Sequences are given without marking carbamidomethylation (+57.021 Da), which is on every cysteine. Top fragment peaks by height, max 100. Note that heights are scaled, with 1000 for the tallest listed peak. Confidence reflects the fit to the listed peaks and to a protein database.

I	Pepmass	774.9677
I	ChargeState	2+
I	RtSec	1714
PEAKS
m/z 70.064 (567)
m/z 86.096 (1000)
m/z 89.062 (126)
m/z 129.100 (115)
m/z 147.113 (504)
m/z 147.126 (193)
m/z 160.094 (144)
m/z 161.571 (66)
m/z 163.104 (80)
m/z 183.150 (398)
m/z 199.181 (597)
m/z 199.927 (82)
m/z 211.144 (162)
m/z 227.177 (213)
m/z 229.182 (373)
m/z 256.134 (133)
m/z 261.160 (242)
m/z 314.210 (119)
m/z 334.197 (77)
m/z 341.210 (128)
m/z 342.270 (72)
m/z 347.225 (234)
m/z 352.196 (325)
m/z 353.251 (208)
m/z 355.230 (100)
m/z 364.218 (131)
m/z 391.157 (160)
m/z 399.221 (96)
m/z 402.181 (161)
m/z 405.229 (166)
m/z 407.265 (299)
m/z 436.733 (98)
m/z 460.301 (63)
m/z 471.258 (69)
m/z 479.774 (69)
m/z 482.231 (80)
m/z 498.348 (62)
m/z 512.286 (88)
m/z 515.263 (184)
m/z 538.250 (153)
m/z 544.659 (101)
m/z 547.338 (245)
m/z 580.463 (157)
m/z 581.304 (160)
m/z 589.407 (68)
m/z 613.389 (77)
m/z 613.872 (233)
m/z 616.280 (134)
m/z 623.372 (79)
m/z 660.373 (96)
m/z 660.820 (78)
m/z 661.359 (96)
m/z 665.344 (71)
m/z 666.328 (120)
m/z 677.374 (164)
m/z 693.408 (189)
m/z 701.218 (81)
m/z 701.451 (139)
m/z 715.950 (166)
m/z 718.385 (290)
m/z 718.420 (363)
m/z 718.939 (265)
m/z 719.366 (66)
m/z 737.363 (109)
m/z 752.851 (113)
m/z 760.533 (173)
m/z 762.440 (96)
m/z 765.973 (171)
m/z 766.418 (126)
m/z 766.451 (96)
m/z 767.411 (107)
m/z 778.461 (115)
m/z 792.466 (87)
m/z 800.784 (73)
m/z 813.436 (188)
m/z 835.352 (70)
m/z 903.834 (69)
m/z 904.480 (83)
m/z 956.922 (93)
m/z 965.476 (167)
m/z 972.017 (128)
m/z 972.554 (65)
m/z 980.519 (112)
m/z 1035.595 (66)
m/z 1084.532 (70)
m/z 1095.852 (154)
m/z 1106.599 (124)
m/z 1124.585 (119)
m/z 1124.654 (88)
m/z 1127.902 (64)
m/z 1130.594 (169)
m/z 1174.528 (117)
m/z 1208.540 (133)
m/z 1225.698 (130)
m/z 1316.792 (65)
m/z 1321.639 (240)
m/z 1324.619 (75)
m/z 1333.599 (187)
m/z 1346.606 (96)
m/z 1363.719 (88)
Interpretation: LPLTHDLLVSLLSK
P(correct): 0.99
Could also be: none in contention
Modifications: none; Formula: C72H125N17O20; Mass error: -5.1 ppm; Intensity explained: 29%; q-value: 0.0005; Species: Equus caballus
Identified fragments: y1 +K at 147.113; y3 +LS at 347.225; y5 +SL at 547.338; y10 at 1124.654; y11 +T at 1225.698; y13 2+ +PL at 718.420; b2 +LP at 211.144; y1-H2O at 129.100; b4-H2O at 407.265; a2 at 183.150; precursor-NH3 2+ at 766.451; internal LTH at 352.196; P immonium at 70.064; L/I immonium at 86.096

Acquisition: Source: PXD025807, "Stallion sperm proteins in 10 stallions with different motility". The sample material stems from Equus caballus. Conditions of this sample: material: spermatozoa; method: reversed-phase UHPLC, positive ESI, Q-TOF, auto MS/MS, label-free. Peptides were generated by digestion with trypsin. The peptide ions were fragmented by CID.